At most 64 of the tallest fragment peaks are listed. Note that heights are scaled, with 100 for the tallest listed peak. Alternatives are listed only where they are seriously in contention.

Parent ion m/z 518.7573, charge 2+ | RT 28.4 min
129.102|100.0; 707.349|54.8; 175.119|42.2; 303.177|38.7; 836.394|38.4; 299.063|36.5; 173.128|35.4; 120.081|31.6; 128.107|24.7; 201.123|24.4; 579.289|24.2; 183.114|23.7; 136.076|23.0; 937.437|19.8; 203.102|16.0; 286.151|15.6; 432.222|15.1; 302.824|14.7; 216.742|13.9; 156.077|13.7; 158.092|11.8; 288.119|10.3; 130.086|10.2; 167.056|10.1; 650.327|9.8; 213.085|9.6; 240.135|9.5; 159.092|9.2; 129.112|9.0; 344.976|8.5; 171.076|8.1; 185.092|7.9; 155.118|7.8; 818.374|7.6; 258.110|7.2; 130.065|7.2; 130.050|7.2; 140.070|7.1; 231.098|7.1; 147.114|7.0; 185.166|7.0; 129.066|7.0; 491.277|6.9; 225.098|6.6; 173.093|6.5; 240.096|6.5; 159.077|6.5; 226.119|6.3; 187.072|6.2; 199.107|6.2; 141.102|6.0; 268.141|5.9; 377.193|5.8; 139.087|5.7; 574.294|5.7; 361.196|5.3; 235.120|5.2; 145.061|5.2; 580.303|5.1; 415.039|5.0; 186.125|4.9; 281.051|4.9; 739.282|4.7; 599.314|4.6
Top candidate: VTEGAFEQR [0.99]
Modifications: none | Theoretical neutral mass: 1035.4985 Da | Precursor mass error: +1.5 ppm | Matched intensity: 52% | Backbone bonds with an ion: 8 of 8 | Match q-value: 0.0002 | Neutral mass: 1035.500 Da | Residues whose order the peaks leave open: none
Fragment assignments: 175.119 = y1+, 303.177 = y2+, 432.222 = y3+, 579.289 = y4+, 650.327 = y5+, 707.349 = y6+, 836.394 = y7+, 937.437 = y8+, 201.123 = b2+, 158.092 = y1-NH3+, 286.151 = y2-NH3+, 818.374 = y7-H2O+, 183.114 = b2-H2O+, 173.128 = a2+, 129.066 = internal GA, 159.077 = internal EG-CO, 187.072 = internal EG, 203.102 = internal TE-CO, 213.085 = internal TE-H2O, 231.098 = internal TE, 240.096 = internal EQ-H2O, 258.110 = internal EQ, 288.119 = internal TEG, 120.081 = Imm-F, 129.112 = Imm-R

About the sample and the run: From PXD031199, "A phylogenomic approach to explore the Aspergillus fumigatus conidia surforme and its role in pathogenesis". Proteolysis was carried out with trypsin. Recorded on Q Exactive HF.